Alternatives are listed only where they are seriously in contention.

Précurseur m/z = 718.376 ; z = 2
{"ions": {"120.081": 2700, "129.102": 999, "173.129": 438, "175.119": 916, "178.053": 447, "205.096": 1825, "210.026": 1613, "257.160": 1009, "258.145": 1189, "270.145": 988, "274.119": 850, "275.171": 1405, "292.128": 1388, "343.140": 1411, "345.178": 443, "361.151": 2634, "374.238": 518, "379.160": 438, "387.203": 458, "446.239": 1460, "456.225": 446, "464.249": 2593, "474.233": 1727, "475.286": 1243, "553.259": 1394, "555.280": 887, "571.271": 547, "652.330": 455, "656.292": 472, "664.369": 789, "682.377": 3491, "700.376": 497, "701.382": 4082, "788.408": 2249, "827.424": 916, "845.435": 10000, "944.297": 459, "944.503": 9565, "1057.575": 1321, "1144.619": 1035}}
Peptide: FGSSIVGSPETVQK
Confidence in the match: very high, 99%
Elemental formula: C63H102N16O22
Bond coverage: 10 of 13
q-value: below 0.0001
Protein: FMN-linked alkanal monooxygenase (RAM_09045, A0A9R0U747)
Protein positions: 273-286
Order taken from the database: F1-G2, P9-E10, Q13-K14
Ions assigned: 120.081 (F immonium), 129.102 (y1-H2O), 205.096 (b2), 257.160 (y2-H2O), 258.145 (y2-NH3), 274.119 (b3-H2O), 275.171 (y2), 292.128 (b3), 345.178 (internal-GSSI), 361.151 (b4-H2O), 374.238 (y3), 379.160 (b4), 474.233 (b5-H2O), 475.286 (y4), 701.382 (y6), 788.408 (y7), 827.424 (y8-H2O), 845.435 (y8), 944.503 (y9), 1144.619 (y11)

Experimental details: This one is from Amycolatopsis mediterranei S699. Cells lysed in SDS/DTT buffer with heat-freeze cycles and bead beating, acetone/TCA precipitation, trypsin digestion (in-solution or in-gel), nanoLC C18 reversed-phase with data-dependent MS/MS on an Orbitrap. Sample conditions: material: cells. enzyme=trypsin. Analysis was carried out on Q Exactive.